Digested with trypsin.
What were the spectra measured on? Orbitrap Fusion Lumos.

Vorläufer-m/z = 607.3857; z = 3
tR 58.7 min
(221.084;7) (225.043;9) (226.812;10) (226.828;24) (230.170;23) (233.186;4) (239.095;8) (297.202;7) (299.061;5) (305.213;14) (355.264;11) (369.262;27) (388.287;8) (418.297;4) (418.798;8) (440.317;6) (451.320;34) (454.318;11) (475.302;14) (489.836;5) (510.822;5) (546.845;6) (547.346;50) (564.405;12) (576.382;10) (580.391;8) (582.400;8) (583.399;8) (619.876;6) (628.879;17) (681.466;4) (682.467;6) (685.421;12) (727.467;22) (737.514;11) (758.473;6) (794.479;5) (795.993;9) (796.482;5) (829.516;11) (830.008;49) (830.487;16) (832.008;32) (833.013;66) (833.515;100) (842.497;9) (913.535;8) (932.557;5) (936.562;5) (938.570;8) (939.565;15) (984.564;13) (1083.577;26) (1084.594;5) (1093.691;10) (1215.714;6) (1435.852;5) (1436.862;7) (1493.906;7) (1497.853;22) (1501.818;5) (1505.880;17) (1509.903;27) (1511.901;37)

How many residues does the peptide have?
It has 8 residues.

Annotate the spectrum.
y1 +K(+304.21) = 451.320; y2 +L = 564.405; y3 +Y = 727.467; y4 +D = 842.497; y5 +A = 913.535; y6 +A = 984.564; b1 +(+304.21)-K(+304.21) = 737.514; b1(2+) = 369.262; b2(2+) +V = 418.798; b3(2+) +A = 454.318; b4(2+) +A = 489.836; b5 +D = 1093.691; b5(2+) = 547.346; b6(2+) +Y = 628.879; b7(2+) +L = 685.421; b6-H2O(2+) = 619.876; tag ion = 305.213

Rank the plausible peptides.
(+304.21)-K(+304.21)VAADYLK(+304.21) (secure, 99%)

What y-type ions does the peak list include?
y1, y2, y3, y4, y5 and y6.

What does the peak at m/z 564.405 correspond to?
m/z 564.405 represents y2, namely the last 2 residues (LK), charge 1+.

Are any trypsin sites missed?
Missed cleavages: 1; C-terminal to K1.

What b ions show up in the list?
b1, b2, b3, b4, b5, b6 and b7.